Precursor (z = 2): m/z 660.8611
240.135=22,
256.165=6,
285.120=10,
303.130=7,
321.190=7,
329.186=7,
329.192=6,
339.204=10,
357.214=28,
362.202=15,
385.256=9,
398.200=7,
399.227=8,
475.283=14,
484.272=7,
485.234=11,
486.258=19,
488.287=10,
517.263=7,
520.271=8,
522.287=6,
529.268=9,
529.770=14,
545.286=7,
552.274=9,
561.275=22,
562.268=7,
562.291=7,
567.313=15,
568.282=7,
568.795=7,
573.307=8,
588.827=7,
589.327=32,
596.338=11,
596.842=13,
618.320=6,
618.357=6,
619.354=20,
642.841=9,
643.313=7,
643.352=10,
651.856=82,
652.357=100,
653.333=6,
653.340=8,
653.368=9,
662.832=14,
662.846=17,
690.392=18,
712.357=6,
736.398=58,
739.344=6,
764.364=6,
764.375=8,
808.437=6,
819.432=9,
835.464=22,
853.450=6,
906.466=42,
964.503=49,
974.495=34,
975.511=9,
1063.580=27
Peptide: EKVEVFNIGTGK, high
Chemical formula: C59H97N15O19 | Monoisotopic mass: 1319.7085 Da | Error: -0.7 ppm | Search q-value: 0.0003 | Protein match: UDP-glucose 4-epimerase (galE, A0A5C6KWG7) | Residues: 260-271
Peak labels:
240.135=22 (b2-H2O+),
256.165=6 (?),
285.120=10 (?),
303.130=7 (?),
321.190=7 (?),
329.186=7 (?),
329.192=6 (?),
339.204=10 (b3-H2O+),
357.214=28 (b3+),
362.202=15 (y4+),
385.256=9 (?),
398.200=7 (?),
399.227=8 (?),
475.283=14 (y5+),
484.272=7 (?),
485.234=11 (?),
486.258=19 (b4+),
488.287=10 (?),
517.263=7 (?),
520.271=8 (?),
522.287=6 (?),
529.268=9 (?),
529.770=14 (?),
545.286=7 (?),
552.274=9 (?),
561.275=22 (?),
562.268=7 (?),
562.291=7 (?),
567.313=15 (b5-H2O+),
568.282=7 (?),
568.795=7 (?),
573.307=8 (?),
588.827=7 (?),
589.327=32 (y6+),
596.338=11 (y11++),
596.842=13 (y11++ 13C),
618.320=6 (?),
618.357=6 (?),
619.354=20 (?),
642.841=9 (?),
643.313=7 (?),
643.352=10 (?),
651.856=82 (prec-H2O++),
652.357=100 (prec-NH3++),
653.333=6 (?),
653.340=8 (?),
653.368=9 (?),
662.832=14 (?),
662.846=17 (?),
690.392=18 (?),
712.357=6 (?),
736.398=58 (y7+),
739.344=6 (?),
764.364=6 (?),
764.375=8 (?),
808.437=6 (?),
819.432=9 (?),
835.464=22 (y8+),
853.450=6 (?),
906.466=42 (?),
964.503=49 (y9+),
974.495=34 (?),
975.511=9 (?),
1063.580=27 (y10+)

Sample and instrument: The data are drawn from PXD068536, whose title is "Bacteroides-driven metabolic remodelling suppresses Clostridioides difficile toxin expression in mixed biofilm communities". Source organism: Phocaeicola dorei CL02T00C15. Experimental condition: strain: CL02T00C15; medium: SAB+ broth. Proteins were digested with trypsin. Spectrometer: timsTOF Pro.